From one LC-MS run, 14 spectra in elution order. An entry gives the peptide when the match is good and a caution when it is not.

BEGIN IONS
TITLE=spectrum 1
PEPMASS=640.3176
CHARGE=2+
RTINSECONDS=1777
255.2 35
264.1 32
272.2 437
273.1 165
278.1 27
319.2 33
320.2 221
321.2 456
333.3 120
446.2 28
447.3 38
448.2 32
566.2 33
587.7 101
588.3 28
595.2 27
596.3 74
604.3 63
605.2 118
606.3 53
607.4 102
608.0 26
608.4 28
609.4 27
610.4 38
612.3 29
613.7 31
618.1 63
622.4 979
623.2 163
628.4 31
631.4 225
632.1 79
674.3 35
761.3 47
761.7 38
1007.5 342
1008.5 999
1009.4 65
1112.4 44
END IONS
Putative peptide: no reliable match

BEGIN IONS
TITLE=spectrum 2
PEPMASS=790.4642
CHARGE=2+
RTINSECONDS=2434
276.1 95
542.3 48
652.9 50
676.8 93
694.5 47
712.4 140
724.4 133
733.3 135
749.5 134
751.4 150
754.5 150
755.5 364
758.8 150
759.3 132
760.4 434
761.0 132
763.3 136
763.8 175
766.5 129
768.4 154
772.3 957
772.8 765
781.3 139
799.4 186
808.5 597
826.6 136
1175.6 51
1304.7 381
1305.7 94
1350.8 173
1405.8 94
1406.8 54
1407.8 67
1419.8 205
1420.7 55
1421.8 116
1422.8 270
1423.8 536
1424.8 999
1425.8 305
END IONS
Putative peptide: [+304.2071]-GK[+304.2071]PFHETR, probability 60%; other, probability 40%
Fragment matches: 276.1 y2+, 542.3 y4+, 1175.6 b5+, 1304.7 b6+, 652.9 b6++, 1405.8 b7+, 768.4 y6-H2O+, 694.5 b7-H2O++, 766.5 a2+, 781.3 precursor-H2O++, 1305.7 b6+ M+1, 1406.8 b7+ M+1

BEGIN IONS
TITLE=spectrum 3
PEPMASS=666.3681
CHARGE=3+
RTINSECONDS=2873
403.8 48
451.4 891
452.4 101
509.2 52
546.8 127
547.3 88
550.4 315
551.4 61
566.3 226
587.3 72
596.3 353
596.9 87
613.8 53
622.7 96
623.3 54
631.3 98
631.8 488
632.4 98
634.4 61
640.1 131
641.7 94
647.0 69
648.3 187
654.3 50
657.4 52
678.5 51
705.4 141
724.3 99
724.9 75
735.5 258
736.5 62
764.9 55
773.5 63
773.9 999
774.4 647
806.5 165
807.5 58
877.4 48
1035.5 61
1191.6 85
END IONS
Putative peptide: [+304.2071]-WLEETELGPLHRGR, probability 60%; other, probability 40%
Fragment matches: 735.5 y6+, 546.8 b6++, 631.8 b8++, 622.7 b8-H2O++, 705.4 a3+, 736.5 y6+ M+1

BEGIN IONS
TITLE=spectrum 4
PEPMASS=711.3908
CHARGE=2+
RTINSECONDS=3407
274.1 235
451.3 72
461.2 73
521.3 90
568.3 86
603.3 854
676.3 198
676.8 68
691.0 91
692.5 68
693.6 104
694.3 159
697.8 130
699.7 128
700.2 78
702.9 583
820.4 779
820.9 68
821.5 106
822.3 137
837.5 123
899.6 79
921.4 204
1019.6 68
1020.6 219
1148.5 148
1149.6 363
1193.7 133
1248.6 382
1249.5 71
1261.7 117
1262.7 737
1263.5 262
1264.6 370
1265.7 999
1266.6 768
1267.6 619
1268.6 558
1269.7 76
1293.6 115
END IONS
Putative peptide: [+304.2071]-GAC[+57.0215]EVVVEVR, probability 40%; other, probability 60%
Fragment matches: 274.1 y2+, 1019.6 b7+, 1148.5 b8+, 694.3 a4+

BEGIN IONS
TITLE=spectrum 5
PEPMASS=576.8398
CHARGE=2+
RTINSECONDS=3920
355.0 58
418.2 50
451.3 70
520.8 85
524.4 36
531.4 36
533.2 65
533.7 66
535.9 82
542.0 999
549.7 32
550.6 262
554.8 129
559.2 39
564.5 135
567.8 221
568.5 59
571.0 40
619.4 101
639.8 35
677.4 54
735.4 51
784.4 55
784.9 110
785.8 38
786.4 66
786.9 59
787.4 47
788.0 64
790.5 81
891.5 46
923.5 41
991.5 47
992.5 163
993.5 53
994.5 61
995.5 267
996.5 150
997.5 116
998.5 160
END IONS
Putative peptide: [+304.2071]-LC[+57.0215]VLTSR, probability 65%; other, probability 35%
Fragment matches: 735.4 y6+, 418.2 b1+, 677.4 b3+, 790.5 b4+, 891.5 b5+, 567.8 precursor-H2O++

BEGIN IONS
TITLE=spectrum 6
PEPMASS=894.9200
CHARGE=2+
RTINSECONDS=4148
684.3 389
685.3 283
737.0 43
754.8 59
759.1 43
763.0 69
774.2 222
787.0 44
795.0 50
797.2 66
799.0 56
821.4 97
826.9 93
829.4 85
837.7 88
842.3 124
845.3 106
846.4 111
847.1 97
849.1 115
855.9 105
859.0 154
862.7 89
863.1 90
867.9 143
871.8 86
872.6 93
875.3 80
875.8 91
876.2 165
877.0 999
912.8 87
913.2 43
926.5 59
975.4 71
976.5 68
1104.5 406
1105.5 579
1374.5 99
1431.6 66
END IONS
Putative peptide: unknown

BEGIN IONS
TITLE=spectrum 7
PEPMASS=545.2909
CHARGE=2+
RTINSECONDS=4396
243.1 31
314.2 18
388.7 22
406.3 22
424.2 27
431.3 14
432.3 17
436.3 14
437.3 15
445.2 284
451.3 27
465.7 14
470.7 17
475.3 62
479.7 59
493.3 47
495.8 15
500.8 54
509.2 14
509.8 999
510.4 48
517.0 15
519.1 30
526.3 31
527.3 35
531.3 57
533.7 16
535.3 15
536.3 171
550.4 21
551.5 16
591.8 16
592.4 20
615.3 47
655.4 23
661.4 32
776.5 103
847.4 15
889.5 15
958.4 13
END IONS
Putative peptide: no reliable match

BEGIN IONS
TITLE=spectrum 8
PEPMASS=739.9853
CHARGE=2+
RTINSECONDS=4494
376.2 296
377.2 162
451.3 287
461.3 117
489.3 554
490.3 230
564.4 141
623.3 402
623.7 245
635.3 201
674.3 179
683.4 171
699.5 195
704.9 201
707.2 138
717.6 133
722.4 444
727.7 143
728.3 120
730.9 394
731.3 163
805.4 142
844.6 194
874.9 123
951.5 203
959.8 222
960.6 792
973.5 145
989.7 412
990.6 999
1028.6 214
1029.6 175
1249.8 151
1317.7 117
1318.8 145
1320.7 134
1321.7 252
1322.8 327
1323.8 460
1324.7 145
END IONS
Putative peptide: none found

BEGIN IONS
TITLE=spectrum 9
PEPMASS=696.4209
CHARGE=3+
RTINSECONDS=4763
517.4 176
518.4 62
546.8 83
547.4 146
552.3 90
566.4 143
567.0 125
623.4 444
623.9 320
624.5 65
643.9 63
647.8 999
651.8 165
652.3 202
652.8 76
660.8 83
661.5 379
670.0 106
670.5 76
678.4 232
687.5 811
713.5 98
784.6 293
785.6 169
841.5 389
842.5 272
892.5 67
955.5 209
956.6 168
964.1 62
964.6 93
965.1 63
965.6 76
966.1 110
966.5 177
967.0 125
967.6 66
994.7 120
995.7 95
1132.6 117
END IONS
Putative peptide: unknown

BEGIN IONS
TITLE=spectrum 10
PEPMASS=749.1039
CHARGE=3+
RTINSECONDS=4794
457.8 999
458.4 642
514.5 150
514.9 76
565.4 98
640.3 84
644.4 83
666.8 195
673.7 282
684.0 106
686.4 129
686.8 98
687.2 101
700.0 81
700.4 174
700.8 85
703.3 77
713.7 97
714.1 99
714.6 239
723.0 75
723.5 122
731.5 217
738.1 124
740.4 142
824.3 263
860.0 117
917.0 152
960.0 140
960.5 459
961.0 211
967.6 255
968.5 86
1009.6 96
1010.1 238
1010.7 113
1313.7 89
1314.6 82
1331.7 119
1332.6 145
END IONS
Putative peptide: unknown

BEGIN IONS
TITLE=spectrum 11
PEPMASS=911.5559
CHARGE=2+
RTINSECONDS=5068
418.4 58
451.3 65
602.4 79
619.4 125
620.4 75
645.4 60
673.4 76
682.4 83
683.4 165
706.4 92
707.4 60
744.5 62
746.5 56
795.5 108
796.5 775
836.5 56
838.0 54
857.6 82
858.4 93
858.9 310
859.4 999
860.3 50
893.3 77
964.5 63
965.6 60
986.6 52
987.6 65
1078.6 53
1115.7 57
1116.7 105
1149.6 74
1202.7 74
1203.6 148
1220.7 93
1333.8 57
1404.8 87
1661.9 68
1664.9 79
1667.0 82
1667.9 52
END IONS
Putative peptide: [+304.2071]-LALAALEESPAK[+304.2071] isolated at M+1, probability 90%
Mods: a TMTpro tag on the N-terminus and a TMTpro tag on K12; Bonds covered: 9 of 11
Fragment matches: 451.3 y1+, 619.4 y3+, 706.4 y4+, 964.5 y6+, 418.4 b1+, 602.4 b3+, 673.4 b4+, 744.5 b5+, 857.6 b6+, 986.6 b7+, 1115.7 b8+, 645.4 a4+

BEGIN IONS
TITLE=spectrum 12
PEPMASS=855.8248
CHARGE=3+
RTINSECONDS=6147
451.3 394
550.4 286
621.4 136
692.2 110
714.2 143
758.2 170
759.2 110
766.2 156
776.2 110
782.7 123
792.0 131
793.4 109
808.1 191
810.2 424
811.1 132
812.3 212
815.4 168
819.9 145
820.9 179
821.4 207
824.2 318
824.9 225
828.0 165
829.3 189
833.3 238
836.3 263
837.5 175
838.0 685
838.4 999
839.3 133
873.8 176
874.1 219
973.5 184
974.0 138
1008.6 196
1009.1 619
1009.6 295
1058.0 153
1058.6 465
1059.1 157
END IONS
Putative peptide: no confident match

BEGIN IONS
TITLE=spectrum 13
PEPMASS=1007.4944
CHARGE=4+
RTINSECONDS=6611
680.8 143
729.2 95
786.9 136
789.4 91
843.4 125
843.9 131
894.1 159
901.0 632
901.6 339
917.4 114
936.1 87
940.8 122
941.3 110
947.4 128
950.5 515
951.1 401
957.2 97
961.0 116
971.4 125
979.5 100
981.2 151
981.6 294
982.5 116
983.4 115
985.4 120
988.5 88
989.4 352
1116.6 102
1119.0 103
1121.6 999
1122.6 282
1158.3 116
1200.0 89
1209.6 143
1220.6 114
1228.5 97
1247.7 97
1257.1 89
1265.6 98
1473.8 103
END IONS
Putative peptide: not identified

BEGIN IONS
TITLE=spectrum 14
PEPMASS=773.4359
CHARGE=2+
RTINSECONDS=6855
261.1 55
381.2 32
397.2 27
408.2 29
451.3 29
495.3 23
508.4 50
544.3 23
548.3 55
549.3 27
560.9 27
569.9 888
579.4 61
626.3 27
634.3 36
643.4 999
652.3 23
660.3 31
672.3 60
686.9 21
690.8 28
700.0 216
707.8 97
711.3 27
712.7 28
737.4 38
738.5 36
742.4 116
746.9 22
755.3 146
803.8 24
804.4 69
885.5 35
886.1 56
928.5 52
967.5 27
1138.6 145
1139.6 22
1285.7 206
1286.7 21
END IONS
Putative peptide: no confident match

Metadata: The sample material stems from Streptomyces formicae. The digesting enzyme was trypsin. Fragmentation: CID; instrument: Orbitrap Eclipse. Fragment tolerance: 0.5 m/z.